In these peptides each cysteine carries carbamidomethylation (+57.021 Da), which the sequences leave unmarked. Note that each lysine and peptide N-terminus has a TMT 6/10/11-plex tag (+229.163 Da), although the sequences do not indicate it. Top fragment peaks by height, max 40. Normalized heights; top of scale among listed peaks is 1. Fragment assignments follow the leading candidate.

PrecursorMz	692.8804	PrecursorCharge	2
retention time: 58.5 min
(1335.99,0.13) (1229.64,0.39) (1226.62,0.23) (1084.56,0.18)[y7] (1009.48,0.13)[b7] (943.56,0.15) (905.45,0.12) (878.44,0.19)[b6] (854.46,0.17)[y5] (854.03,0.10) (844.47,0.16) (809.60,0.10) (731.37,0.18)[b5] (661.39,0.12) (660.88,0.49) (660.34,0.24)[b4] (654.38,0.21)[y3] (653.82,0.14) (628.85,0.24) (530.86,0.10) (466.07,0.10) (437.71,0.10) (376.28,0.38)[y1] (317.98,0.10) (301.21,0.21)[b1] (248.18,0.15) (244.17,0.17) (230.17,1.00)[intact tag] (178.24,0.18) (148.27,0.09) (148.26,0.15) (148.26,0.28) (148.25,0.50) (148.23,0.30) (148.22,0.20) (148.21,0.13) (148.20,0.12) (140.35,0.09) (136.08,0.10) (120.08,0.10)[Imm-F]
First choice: ATQ[Deamidated]EAFMK
Chance of being right: 0.98
Other candidates: none
Modified residues: deamidation on Q3
Chemical formula: C56[13C]8H103N11[15N]2O18S
Calculated mass: 1383.7474 Da
Mass error: -0.8 ppm
Explained intensity: 36%
Source protein: Fructose-bisphosphate aldolase (ALDOB, A0ABI7WN22)
Position in protein: 351-358
Protein's organism: Felis catus
Order not shown by the fragments: T2-Q3

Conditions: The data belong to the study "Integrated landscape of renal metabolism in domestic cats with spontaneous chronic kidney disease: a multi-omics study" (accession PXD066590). The sample material stems from Felis catus. The sample: material: kidney cortex. The proteins were cleaved with trypsin. Instrument = Orbitrap Fusion Lumos.